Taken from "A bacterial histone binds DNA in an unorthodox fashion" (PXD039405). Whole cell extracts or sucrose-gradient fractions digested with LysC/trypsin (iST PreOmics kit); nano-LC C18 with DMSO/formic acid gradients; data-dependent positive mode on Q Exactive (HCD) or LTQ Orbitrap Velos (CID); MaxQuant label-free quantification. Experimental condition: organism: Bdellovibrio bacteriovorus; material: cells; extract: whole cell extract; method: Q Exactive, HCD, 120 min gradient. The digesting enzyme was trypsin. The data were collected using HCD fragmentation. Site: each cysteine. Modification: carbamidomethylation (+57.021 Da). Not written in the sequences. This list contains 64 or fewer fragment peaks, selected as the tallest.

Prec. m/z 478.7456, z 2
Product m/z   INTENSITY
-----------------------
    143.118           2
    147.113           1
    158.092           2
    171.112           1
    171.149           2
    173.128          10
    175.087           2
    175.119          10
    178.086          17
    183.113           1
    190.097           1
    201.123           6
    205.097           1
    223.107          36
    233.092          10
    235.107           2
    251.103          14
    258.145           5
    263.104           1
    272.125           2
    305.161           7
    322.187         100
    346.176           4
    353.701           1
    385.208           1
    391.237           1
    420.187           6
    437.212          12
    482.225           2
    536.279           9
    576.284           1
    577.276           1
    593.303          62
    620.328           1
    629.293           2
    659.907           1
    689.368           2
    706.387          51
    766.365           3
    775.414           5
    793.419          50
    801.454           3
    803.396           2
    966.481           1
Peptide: YSLGVDFR (prob. 0.99)
PTMs: none; Explained intensity: 90%; Precursor neutral mass: 955.477 Da
Annotation: 175.119: y(1) | 322.187: y(2) | 437.212: y(3) | 536.279: y(4) | 593.303: y(5) | 706.387: y(6) | 353.701: y(6)^2 | 793.419: y(7) | 251.103: b(2) | 158.092: y(1)-NH3 | 305.161: y(2)-NH3 | 420.187: y(3)-NH3 | 775.414: y(7)-H2O | 233.092: b(2)-H2O | 346.176: b(3)-H2O | 223.107: a(2) | 143.118: internal LG-CO | 171.112: internal LG | 173.128: internal SL-CO | 183.113: internal SL-H2O | 201.123: internal SL | 235.107: internal DF-CO | 258.145: internal SLG | 263.104: internal DF | 272.125: internal GVD | 385.208: internal LGVD